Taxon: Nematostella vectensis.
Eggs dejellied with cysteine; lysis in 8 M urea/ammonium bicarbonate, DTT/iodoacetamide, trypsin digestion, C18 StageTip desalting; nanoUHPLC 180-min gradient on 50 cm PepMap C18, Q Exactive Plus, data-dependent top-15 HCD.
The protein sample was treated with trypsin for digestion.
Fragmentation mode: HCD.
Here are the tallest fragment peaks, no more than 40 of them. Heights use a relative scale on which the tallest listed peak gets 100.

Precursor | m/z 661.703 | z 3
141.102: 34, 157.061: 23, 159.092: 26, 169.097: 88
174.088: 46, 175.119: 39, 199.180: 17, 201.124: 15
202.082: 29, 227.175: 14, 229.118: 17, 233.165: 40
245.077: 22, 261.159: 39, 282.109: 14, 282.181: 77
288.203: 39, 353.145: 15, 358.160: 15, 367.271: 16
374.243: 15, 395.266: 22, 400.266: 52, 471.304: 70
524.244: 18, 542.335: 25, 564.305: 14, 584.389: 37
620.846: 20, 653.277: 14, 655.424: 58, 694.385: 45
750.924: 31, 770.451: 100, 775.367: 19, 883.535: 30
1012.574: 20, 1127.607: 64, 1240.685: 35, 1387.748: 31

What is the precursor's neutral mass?
Taking the proton mass 1.00728 off the m/z and then multiplying by 3 gives 1982.087 Da.

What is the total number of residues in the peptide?
Length: 18 residues.

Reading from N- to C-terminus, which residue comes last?
Arginine (R)

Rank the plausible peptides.
NSPAIIFIDEIDAIAPKR
Probability correct: 0.99

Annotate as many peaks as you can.
- 770.451: y7
- 169.097: internal-PA
- 282.181: internal-PAI
- 471.304: y4
- 1127.607: y10
- 655.424: y6
- 400.266: y3
- 174.088: a2
- 694.385: y12^2
- 233.165: internal-IF-CO
- 175.119: y1
- 261.159: internal-IF
- 584.389: y5
- 1240.685: y11
- 141.102: internal-PA-CO
- 1387.748: y12
- 750.924: y13^2
- 883.535: y8
- 202.082: b2
- 542.335: internal-PAIIF
- 245.077: internal-DE
- 395.266: internal-PAII
- 1012.574: y9
- 620.846: y11^2
- 199.180: internal-II-CO
- 229.118: internal-ID
- 201.124: internal-ID-CO
- 353.145: b4-NH3
- 358.160: internal-IDE
- 374.243: internal-IIF
- 564.305: y10^2
- 282.109: b3-NH3
- 227.175: internal-II